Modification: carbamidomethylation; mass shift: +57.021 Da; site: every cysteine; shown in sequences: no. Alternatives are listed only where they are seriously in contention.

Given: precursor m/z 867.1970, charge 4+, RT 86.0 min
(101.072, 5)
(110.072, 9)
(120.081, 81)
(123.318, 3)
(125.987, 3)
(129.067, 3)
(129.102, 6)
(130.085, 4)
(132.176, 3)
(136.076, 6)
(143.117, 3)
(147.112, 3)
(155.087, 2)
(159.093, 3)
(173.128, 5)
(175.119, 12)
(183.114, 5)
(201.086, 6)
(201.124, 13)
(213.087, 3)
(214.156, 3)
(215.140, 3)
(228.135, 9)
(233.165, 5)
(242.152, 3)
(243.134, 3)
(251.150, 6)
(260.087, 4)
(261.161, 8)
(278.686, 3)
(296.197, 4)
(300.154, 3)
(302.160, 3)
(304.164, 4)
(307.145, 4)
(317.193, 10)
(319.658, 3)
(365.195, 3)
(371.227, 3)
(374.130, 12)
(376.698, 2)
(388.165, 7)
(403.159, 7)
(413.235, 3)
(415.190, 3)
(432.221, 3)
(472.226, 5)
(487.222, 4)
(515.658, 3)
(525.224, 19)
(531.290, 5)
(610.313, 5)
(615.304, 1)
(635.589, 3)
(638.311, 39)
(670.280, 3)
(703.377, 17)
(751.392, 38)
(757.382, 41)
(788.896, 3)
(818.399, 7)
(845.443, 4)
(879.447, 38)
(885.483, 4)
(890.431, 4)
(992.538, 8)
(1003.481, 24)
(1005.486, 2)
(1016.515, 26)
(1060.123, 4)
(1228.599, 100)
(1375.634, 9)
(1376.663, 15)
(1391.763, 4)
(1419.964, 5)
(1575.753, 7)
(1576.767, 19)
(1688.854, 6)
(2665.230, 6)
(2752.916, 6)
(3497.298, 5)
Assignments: [(175.119, "y1 +R"), (304.164, "y2 +E"), (531.290, "y4 +QV"), (757.382, "y6 +PE"), (885.483, "y7 +K"), (1016.515, "y8 +M"), (1228.599, "y10 +PD"), (1575.753, "y13 +SLF"), (1688.854, "y14 +I"), (251.150, "b2 +HL"), (525.224, "b4 +CN"), (638.311, "b5 +L"), (319.658, "b5++"), (751.392, "b6 +L"), (879.447, "b7 +Q"), (992.538, "b8 +I"), (610.313, "a5"), (173.128, "int(IS-CO)"), (183.114, "int(IS-H2O)"), (201.086, "int(EA)"), (201.124, "int(IS)"), (213.087, "int(PD)"), (214.156, "int(LQ-CO)"), (215.140, "int(IE-CO)"), (228.135, "int(NL)"), (242.152, "int(LQ)"), (243.134, "int(IE)"), (260.087, "int(SGD)"), (300.154, "int(EAV)"), (371.227, "int(AVIS)"), (374.130, "int(NSGD)"), (388.165, "int(LCN)"), (472.226, "int(PDMK)"), (101.072, "Imm-Q"), (110.072, "Imm-H"), (120.081, "Imm-F")]
Likeliest peptide: HLCNLLQINSGDIEAVISLFPDMKPEQVER
P(correct): 95%
PTMs: only the fixed ones | Mass error: +4.5 ppm | Share of listed intensity explained: 69% | Bond coverage: 15 of 29 | Order taken from the database: H1-L2, C3-N4, N9-V16, S18-F20, P21-D22, P25-E26, Q27-V28
Probably mixed in: IFIENGADGIVFGFLNADGTLDAAR (3+), giving b2 261.161, y3 317.193, y4 432.221, y7 703.377, y8 818.399, y10 1003.481

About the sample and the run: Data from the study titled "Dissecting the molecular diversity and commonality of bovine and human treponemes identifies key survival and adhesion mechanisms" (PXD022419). Recorded for this sample: material: cell pellet. The protein sample was treated with trypsin for digestion. Instrument = Q Exactive.